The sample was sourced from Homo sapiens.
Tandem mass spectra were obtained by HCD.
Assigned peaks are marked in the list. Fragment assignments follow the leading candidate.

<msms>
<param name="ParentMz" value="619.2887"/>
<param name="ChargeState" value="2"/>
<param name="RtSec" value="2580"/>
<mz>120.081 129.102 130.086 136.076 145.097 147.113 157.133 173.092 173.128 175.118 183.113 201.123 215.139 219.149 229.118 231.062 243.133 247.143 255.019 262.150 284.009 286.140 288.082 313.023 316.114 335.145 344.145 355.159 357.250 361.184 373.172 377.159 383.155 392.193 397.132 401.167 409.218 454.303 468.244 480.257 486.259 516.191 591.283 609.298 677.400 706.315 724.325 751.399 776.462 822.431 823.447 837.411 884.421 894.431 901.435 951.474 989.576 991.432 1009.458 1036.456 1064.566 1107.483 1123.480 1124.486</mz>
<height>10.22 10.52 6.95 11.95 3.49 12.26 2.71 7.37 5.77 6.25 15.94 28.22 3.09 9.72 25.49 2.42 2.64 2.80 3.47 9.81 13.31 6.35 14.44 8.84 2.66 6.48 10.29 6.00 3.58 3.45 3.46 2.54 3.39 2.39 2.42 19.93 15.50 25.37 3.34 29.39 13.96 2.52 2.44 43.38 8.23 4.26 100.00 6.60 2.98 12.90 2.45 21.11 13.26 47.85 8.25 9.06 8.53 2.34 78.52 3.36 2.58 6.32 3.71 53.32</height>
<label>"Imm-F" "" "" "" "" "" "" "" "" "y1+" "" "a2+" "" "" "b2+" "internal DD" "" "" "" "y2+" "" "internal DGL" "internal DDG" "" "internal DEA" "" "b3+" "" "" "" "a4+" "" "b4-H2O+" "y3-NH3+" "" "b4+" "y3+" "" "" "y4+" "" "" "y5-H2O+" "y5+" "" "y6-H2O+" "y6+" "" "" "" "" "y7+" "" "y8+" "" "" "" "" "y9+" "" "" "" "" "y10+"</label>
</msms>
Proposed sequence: LDDGLDEAFSR, 0.99
Error: +0.5 ppm; Source protein: Low density lipoprotein receptor adapter protein 1 (LDLRAP1, Q5SW96); Position in protein: 251-261; Precursor neutral mass: 1236.563 Da; Order taken from the database: none